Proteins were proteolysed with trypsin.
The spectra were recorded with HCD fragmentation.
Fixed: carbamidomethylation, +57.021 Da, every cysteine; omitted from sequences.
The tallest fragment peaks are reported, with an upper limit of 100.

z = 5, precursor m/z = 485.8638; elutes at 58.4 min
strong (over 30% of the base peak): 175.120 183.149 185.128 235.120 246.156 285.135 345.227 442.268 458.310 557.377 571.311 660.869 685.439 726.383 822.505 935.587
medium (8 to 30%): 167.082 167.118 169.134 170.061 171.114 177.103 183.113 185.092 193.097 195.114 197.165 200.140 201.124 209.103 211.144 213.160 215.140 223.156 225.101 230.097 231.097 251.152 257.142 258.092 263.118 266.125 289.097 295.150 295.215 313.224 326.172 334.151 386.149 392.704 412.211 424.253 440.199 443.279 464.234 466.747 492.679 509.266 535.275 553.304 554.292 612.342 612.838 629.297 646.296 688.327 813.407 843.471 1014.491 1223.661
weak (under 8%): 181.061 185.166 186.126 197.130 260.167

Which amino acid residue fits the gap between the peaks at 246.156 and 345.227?
For a gap of 99.071, the match is valine (V), with residue mass 99.068.

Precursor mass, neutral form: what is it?
Neutral mass = 5 × (m/z − 1.00728) = 2424.283 Da.

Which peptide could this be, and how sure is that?
KALEEAGFKMPCQLHQVIVAR (confidence 99%)

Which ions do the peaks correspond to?
660.869,y11++
822.505,y7+
345.227,y3+
685.439,y6+
175.120,y1+
726.383,y12++
571.311,b5+
442.268,b4+
557.377,y5+
458.310,y4+
246.156,y2+
185.128,int. AL
935.587,y8+
313.224,b3+
386.149,int. PCQ
612.838,y10++ 13C
258.092,int. PC
251.152,int. LH
1223.661,y10+
266.125,int. HQ
612.342,y10++
464.234,int. GFKM
424.253,b4-H2O+
553.304,b5-H2O+
223.156,int. LH-CO
200.140,b2+
213.160,int. VI
554.292,b5-NH3+
183.113,b2-NH3+
535.275,b14+++
230.097,int. PC-CO
289.097,int. CQ
295.215,b3-H2O+
171.114,int. VA
185.166,int. VI-CO

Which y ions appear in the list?
y1, y2, y3, y4, y5, y6, y7, y8, y10, y11 and y12.

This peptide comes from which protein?
Calpain-2 catalytic subunit (CAPN2, P17655), residues 629 to 649.

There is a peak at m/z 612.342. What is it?
m/z 612.342 corresponds to y10++, i.e. the last 10 residues (CQLHQVIVAR), charge 2+.